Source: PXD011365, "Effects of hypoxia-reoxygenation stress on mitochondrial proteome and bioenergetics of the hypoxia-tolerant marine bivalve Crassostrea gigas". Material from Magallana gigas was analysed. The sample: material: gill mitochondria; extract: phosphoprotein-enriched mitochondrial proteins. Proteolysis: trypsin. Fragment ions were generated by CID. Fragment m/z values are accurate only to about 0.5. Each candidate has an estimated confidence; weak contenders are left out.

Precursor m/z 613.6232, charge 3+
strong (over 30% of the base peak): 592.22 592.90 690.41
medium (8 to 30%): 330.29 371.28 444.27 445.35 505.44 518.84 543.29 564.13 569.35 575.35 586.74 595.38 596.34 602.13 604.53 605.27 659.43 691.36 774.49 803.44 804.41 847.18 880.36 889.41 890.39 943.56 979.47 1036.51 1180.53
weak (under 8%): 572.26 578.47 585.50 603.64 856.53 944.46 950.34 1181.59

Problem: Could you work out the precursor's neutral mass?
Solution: Subtract 1.00728 from the m/z and multiply the result by 3: 1837.848 Da.

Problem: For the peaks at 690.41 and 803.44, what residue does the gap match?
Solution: The gap is 113.03, which matches leucine or isoleucine (L/I), residue mass 113.08.

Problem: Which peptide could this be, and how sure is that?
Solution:
  REEQFLM[+15.9949]DDSKPAEK | 0.99

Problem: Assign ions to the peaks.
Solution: {"y4": 444.27, "y5": 572.26, "y6": 659.43, "y7": 774.49, "y8": 889.41, "y9": 1036.51, "y10(2+)": 575.35, "b4": 543.29, "b5": 690.41, "b6": 803.44, "b7": 950.34, "b9": 1180.53, "b14(2+)": 847.18, "y6(2+) or y3-17": 330.29, "y9(2+) or y13(3+)": 518.84, "b5+i": 691.36, "b6+i": 804.41, "y8+i": 890.39, "b9+i": 1181.59}